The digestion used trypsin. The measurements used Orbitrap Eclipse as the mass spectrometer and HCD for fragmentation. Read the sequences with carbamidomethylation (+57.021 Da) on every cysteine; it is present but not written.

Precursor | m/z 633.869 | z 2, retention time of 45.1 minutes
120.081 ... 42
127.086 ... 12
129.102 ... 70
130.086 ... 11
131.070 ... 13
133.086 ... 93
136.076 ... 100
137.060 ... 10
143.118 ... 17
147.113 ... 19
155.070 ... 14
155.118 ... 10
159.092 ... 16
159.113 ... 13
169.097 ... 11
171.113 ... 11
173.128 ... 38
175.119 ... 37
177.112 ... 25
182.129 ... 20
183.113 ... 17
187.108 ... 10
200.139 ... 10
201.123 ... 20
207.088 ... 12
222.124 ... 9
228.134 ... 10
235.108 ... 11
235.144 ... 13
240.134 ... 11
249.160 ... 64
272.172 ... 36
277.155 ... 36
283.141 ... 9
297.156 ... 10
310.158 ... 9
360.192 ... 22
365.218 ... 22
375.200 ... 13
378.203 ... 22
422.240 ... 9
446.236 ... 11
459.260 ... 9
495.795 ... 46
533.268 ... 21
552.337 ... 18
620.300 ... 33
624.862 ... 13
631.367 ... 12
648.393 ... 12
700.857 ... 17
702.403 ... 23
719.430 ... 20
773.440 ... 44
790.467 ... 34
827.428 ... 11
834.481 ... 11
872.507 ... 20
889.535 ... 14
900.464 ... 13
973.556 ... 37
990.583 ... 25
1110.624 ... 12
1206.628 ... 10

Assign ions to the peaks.
y1 = 175.12, y5 = 648.39, y6 = 719.43, y7 = 790.47, y8 = 889.54, y9 = 990.58, y9²⁺ = 495.80, y10²⁺ = 552.34, b2 = 277.16, b3 = 378.20, y5-NH3 = 631.37, y6-NH3 = 702.40, y7-NH3 = 773.44, y8-NH3 = 872.51, y9-NH3 = 973.56, b3-H2O = 360.19, b4-H2O = 459.26, a2 = 249.16, parent-H2O²⁺ = 624.86, int VA-CO = 143.12, int VA = 171.11, int TV-CO = 173.13, int TV-H2O = 183.11, int TV = 201.12, Imm-F = 120.08, Imm-Y = 136.08

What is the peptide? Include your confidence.
YLTVAAIFRGR
Reliability: near certain

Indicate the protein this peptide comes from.
Tubulin beta-1 chain (betaTub56D, Q24560), residues 310 to 320; it is shared, with other genes numbering 2.

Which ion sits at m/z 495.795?
The peak at m/z 495.795 is the ion y9²⁺, which here means the last 9 residues (TVAAIFRGR), charge 2+.

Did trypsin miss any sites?
The enzyme failed to cut after R9, giving a count of 1.

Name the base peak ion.
Identity of m/z 136.076: Imm-Y - the immonium ion of tyrosine.